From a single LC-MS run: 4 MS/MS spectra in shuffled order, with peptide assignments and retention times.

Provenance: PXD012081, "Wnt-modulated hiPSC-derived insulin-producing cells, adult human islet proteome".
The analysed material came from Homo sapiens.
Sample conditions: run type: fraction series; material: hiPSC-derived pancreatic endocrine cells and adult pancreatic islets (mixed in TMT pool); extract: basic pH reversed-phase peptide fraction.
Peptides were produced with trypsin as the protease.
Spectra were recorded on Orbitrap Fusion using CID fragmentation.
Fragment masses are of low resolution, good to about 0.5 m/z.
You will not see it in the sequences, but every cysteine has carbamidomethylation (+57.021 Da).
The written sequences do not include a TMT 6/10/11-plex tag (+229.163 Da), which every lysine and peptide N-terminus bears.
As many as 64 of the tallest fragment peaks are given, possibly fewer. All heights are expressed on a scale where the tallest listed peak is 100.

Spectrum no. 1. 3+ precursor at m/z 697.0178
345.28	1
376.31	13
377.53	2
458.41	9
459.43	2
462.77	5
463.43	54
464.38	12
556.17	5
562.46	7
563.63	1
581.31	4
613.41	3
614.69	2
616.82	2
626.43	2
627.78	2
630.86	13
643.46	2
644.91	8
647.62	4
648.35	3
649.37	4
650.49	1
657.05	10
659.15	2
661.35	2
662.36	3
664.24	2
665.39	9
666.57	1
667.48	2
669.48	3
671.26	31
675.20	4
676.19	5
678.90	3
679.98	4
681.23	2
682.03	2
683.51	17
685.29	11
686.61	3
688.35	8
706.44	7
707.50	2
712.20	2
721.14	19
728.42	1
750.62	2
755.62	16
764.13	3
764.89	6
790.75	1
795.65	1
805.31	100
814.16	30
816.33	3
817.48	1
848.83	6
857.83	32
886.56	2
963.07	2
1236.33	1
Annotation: 376.31 y1, 463.43 y2, 562.46 y3, 649.37 y4, 706.44 y5, 458.41 b2, 669.48 b4, 613.41 b8²⁺, 657.05 b9²⁺, 721.14 b11²⁺, 814.16 b13²⁺, 857.83 b14²⁺, 688.35 y5-H2O, 683.51 b10-H2O²⁺, 755.62 b12-H2O²⁺, 805.31 b13-H2O²⁺, 459.43 b2 13C, 464.38 y2 13C, 563.63 y3 13C, 650.49 y4 13C, 707.50 y5 13C
Peptide: DIPNM(ox)FM(ox)DSAGSVSK - 99%
Eluted at 70.7 min

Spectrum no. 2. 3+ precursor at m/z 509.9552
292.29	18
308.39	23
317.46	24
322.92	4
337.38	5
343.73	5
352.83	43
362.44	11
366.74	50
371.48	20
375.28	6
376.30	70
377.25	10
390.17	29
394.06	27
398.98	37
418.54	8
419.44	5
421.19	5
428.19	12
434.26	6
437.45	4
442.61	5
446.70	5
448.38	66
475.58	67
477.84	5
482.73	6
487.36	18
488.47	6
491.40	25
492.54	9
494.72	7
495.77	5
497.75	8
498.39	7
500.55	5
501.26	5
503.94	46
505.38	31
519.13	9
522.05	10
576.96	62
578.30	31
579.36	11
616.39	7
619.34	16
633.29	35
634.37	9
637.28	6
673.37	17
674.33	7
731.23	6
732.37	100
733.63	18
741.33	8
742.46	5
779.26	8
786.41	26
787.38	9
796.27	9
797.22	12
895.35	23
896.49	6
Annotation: 376.30 y1, 505.38 y2, 633.29 y3, 317.46 y3²⁺, 796.27 y4, 398.98 y4²⁺, 619.34 b3, 732.37 b4, 366.74 b4²⁺, 895.35 b5, 448.38 b5²⁺, 576.96 b7²⁺, 487.36 y2-H2O, 616.39 y3-NH3, 503.94 precursor-H2O³⁺, 377.25 y1 13C, 488.47 y2-H2O 13C, 634.37 y3 13C, 896.49 b5 13C
Peptide: LM(ox)EIYQEK - 99%
Eluted at 63.4 min

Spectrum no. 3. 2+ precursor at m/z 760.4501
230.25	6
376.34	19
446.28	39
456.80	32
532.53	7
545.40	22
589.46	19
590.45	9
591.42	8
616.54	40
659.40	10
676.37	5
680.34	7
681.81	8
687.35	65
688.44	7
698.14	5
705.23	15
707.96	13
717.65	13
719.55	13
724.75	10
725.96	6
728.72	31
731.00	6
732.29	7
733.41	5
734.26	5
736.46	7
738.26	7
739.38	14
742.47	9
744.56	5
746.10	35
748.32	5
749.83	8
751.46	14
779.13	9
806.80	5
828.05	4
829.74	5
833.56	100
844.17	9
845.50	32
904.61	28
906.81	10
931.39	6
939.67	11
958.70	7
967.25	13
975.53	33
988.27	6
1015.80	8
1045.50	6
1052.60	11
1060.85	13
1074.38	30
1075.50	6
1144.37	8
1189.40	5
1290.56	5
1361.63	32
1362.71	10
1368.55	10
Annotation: 376.34 y1, 532.53 y3, 589.46 y4, 736.46 y5, 833.56 y6, 904.61 y7, 975.53 y8, 446.28 b2, 545.40 b3, 616.54 b4, 687.35 b5, 1045.50 b9, 719.55 y5-NH3, 958.70 y8-NH3, 659.40 a5, 751.46 precursor-H2O²⁺, 590.45 y4 13C, 688.44 b5 13C
Peptide: TDVAAPFGGVK - 99%
Eluted at 79.7 min

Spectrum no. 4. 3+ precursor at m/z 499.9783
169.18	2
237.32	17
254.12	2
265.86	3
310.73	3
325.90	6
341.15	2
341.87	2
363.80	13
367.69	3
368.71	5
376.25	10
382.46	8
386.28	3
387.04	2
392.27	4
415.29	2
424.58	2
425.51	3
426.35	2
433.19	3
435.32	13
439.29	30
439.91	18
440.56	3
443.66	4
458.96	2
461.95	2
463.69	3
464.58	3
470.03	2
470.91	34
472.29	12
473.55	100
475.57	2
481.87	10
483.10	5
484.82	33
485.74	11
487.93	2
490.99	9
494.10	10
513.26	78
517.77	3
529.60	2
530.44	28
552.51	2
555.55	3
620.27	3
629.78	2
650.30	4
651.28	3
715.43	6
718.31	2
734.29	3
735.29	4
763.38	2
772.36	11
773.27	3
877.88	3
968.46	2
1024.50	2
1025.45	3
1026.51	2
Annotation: 376.25 y1, 473.55 y2, 237.32 y2²⁺, 530.44 y3, 265.86 y3²⁺, 363.80 y5²⁺, 392.27 y6²⁺, 472.29 y7²⁺, 555.55 b3, 715.43 b4, 772.36 b5, 435.32 b6²⁺, 968.46 b7, 484.82 b7²⁺, 513.26 b8²⁺, 494.10 precursor-H2O³⁺, 773.27 b5 13C
Peptide: VLLCGPVGPK - 99%
Eluted at 96.6 min